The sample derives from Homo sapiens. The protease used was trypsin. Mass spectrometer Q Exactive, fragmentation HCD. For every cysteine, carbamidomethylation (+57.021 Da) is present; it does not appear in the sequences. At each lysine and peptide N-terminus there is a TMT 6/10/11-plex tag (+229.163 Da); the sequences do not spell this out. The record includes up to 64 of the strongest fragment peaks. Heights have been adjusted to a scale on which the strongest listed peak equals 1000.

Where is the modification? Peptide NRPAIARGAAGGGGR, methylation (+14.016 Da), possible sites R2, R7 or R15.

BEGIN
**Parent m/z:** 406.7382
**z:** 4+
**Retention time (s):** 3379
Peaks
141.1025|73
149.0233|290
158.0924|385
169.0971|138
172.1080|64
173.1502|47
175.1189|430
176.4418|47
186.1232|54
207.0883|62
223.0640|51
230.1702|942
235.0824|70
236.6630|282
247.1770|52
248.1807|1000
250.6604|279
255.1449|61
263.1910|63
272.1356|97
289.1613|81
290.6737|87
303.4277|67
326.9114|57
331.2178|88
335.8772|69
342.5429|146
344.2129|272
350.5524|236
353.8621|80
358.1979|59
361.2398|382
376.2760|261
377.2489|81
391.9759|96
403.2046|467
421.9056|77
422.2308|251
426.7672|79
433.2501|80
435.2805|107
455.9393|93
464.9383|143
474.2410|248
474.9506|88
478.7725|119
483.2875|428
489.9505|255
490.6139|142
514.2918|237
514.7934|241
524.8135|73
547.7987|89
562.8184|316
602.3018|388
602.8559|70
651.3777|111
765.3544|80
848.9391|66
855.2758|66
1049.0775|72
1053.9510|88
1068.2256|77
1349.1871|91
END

With the modification at R7, the peptide reads NRPAIAR[+14.0157]GAAGGGGR. ion(s): b2^2 at 250.6604, y10^2 at 422.2308 and y13^2 at 562.8184 | fits: R7 | does not fit: R2. Localization to R7 is in line with y1 at 175.1189, y5 at 403.2046 and y8 at 602.3018; localization to R15 is not.

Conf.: 90%
Peak identities:
175.12: y1 +R
289.16: y3 +GG
403.20: y5 +GG
474.24: y6 +A
602.30: y8 +GA
422.23: y10^2 +AR[+14.0157]
478.77: y11^2 +I
514.29: y12^2 +A
562.82: y13^2 +P
344.21: b1 +N
250.66: b2^2 +R
426.77: b6^2
464.94: b13^3
158.09: y1-17
272.14: y3-17
483.29: b2-17
290.67: b3-17^2
651.38: b4-17
602.86: b10-17^2
141.10: internal-PA-28
169.10: internal-PA
230.17: intact tag
514.79: y12^2 M+1